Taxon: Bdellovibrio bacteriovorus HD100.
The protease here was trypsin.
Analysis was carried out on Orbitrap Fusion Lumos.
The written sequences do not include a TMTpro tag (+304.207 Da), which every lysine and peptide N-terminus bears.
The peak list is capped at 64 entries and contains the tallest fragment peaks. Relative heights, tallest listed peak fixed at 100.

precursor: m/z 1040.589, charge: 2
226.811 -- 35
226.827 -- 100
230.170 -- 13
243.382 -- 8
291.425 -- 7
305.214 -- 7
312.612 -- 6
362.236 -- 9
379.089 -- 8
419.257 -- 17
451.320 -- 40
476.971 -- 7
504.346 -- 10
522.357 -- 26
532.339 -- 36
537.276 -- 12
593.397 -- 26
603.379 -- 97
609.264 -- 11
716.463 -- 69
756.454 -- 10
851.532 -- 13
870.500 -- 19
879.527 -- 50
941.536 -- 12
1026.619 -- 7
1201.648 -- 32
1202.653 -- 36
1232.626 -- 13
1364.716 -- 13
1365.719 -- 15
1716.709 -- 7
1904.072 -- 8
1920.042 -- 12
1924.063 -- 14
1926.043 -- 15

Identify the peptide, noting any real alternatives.
GGIAIYPYANYAAK
Est. probability: 0.99
Close rivals: -

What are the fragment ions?
ion	m/z
intact tag	305.214
b1	362.236
b2	419.257
y1	451.320
a3	504.346
y2	522.357
b3	532.339
y3	593.397
b4	603.379
internal PYANY	609.264
b5	716.463
y4	756.454
a6	851.532
y5	870.500
b6	879.527
y6	941.536
y8	1201.648
y8 iso1	1202.653
y9	1364.716
y9 iso1	1365.719